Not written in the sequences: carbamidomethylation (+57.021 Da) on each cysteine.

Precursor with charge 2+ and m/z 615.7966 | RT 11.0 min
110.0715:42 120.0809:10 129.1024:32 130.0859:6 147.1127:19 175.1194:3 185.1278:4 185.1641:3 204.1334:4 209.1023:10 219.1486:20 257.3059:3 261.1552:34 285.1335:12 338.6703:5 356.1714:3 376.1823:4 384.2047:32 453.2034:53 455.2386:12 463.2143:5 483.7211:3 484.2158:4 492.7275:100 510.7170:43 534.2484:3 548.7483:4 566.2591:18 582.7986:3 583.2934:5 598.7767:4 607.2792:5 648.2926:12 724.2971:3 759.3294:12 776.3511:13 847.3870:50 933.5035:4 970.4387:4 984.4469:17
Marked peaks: 147.1127 -> y1 +K | 204.1334 -> y2 +G | 261.1552 -> y3 +G | 376.1823 -> y4 +D | 463.2143 -> y5 +S | 534.2484 -> y6 +A | 648.2926 -> y7 +N | 776.3511 -> y8 +Q | 847.3870 -> y9 +A | 984.4469 -> y10 +H | 492.7275 -> y10^2+ | 566.2591 -> y11^2+ +F | 384.2047 -> b3 +VFH | 455.2386 -> b4 +A | 583.2934 -> b5 +Q | 970.4387 -> b9 | 129.1024 -> y1-H2O | 130.0859 -> y1-NH3 | 759.3294 -> y8-NH3 | 483.7211 -> y10-H2O^2+ | 484.2158 -> y10-NH3^2+ | 219.1486 -> a2 | 607.2792 -> precursor-NH3^2+ | 209.1023 -> int HA | 285.1335 -> int FH | 356.1714 -> int FHA | 110.0715 -> H immonium | 120.0809 -> F immonium
Interpretation: VFHAQNASDGGK - almost certain, 99%
Monoisotopic mass: 1229.5789 Da
Error: -0.2 ppm
Matched intensity: 79%
Bond coverage: 11 of 11
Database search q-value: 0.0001
Stretches of unproven order: none

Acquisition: For digestion, trypsin was used.